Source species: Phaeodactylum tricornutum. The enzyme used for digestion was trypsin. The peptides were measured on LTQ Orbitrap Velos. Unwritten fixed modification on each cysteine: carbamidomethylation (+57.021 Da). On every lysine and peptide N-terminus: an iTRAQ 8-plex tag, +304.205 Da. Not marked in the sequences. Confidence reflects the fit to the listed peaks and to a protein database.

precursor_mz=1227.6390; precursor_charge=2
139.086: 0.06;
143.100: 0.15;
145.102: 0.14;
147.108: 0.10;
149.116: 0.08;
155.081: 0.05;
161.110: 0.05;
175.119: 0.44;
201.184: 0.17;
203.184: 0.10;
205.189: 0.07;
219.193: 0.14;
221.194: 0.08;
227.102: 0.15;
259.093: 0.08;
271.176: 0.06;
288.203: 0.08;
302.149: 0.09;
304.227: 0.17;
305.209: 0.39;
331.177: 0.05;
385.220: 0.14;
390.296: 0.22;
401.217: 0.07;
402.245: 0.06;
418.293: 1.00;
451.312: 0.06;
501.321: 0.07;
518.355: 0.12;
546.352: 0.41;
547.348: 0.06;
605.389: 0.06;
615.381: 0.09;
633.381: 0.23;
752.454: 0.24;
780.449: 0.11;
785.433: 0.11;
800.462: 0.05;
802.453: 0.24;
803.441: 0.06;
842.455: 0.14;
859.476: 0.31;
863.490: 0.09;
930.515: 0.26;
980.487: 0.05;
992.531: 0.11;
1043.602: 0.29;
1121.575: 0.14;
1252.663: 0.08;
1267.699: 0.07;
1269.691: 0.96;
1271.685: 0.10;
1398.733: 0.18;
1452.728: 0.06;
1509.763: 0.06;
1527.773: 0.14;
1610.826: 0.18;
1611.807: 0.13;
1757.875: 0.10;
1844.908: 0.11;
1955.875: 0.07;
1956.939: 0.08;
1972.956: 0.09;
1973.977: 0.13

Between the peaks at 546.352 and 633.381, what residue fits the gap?
Peak-to-peak difference 87.029; matches serine (S), residue mass 87.032.

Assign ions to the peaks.
  175.119 y1
  288.203 y2
  402.245 y3
  501.321 y4
  802.453 y7
  859.476 y8
  930.515 y9
  1043.602 y10
  1269.691 y12
  1398.733 y13
  1527.773 y14
  418.293 b1
  546.352 b2
  633.381 b3
  780.449 b4
  271.176 y2-17
  385.220 y3-17
  785.433 y7-17
  842.455 y8-17
  1252.663 y12-17
  1509.763 y14-18
  1757.875 y16-64
  1844.908 y17-64
  615.381 b3-18
  863.490 b5-64
  992.531 b6-64
  1121.575 b7-64
  390.296 a1
  518.355 a2
  605.389 a3
  752.454 a4
  155.081 int(GP)
  227.102 int(EP)
  259.093 int(EE)
  302.149 int(PGF)
  401.217 int(PGFV)
  305.209 intact tag

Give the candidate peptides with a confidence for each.
IQSFM(ox)EEPEIAGPGFVNLR (99%)

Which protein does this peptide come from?
arginine--tRNA ligase (PHATRDRAFT_36013, B7G052), residues 44 to 62.

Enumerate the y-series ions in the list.
y1, y2, y3, y4, y7, y8, y9, y10, y12, y13 and y14.

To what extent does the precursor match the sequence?
The theoretical value, m/z 1227.6357, yields a relative error of +2.7 ppm.

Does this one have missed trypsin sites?
There are none.